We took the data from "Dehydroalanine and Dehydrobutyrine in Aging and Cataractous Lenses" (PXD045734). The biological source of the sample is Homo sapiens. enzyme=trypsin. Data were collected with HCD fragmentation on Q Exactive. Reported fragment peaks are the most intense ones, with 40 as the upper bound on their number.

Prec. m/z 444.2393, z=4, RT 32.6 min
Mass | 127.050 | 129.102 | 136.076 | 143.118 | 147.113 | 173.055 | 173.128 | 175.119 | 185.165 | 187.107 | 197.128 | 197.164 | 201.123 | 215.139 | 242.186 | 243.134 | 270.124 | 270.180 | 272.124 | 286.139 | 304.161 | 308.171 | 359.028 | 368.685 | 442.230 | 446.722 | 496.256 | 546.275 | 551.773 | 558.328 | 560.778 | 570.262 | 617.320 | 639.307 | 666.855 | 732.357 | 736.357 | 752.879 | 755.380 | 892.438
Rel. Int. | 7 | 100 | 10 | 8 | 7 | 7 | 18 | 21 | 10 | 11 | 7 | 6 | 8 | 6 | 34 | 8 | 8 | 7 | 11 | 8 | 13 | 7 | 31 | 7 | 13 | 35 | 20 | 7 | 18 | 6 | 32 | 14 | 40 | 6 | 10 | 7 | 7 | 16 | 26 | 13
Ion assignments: {"y1 +R": 175.119, "y2 +E": 304.161, "y4 +HE": 570.262, "y6 +GK": 755.380, "y7 +H": 892.438, "y7(2+)": 446.722, "y8(2+) +V": 496.256, "y9(2+) +E": 560.778, "y10(2+) +I": 617.320, "y11(2+) +V": 666.855, "y13(2+) +GD": 752.879, "b2 +(+57.02)-VL": 270.180, "b4 +GD": 442.230, "y9-18(2+)": 551.773, "a1": 129.102, "a2": 242.186, "internal GD": 173.055, "internal IE-28": 215.139, "internal IE": 243.134, "internal GDV": 272.124, "internal LGD": 286.139}
Likeliest peptide: (+57.02)-VLGDVIEVHGKHEER
P(correct): 65%